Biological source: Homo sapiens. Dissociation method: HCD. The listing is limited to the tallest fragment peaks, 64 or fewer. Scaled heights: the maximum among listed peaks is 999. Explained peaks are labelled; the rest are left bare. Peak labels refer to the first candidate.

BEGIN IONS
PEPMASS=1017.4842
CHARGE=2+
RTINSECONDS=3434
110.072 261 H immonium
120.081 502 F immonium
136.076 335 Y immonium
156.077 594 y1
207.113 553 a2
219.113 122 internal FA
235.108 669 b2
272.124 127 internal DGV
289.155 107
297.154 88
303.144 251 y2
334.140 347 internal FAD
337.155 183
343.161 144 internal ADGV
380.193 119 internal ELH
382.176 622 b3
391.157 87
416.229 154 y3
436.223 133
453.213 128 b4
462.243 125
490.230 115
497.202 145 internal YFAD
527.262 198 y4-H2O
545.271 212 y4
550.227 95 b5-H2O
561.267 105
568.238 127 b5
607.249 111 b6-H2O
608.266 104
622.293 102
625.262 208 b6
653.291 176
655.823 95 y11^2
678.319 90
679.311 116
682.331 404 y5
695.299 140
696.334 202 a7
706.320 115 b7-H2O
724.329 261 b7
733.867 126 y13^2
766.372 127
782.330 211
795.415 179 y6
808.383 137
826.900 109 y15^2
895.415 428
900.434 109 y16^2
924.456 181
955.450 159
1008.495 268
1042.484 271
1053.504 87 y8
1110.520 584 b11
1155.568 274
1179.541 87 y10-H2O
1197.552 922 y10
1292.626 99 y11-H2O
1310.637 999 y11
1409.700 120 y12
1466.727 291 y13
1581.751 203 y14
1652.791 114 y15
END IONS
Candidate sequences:
- AYFADGVLSGEELHELFH: 0.99
PTMs: none | Calculated mass: 2032.9531 Da | Matched intensity: 75% | Bonds covered: 15 of 17 | Precursor neutral mass: 2032.954 Da